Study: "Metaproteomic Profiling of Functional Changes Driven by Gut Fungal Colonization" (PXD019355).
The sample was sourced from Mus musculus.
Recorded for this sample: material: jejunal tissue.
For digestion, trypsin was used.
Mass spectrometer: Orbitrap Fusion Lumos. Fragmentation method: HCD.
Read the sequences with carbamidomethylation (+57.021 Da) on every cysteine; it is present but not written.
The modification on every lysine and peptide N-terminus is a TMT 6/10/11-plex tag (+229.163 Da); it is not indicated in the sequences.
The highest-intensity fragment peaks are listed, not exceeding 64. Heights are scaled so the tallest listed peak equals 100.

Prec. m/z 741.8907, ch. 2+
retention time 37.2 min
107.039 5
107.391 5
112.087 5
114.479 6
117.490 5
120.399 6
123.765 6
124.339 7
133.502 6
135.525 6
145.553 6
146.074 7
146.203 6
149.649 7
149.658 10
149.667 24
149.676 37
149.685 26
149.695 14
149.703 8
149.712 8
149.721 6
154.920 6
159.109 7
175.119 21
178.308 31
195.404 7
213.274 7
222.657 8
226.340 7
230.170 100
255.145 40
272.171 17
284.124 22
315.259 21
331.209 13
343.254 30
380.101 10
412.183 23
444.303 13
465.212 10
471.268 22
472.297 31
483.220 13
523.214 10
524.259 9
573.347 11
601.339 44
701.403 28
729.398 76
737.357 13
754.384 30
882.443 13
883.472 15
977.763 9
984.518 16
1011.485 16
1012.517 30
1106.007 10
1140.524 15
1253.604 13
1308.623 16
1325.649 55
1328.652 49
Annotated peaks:
175.119 → y1 +R
272.171 → y2 +P
471.268 → y4 +QA
754.384 → y7 +PGE
882.443 → y8 +Q
1011.485 → y9 +E
1140.524 → y10 +E
343.254 → b1 +L
472.297 → b2 +E
601.339 → b3 +E
729.398 → b4 +Q
883.472 → b6 +PG
1012.517 → b7 +E
255.145 → y2-NH3
737.357 → y7-NH3
315.259 → a1
444.303 → a2
573.347 → a3
701.403 → a4
984.518 → a7
284.124 → int. PGE
412.183 → int. EQPG
483.220 → int. PGEQA
112.087 → imm(R-NH3)
230.170 → intact tag
Call: LEEQPGEQAPR (confidence 99%)
Formula: C60[13C]4H104N17[15N]O22; Bond coverage: 8 of 10; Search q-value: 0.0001; Source protein: Hepatoma-derived growth factor-related protein 2 (Hdgfl2, Q3UMU9); Residues whose order the peaks leave open: P5-G6, Q8-A9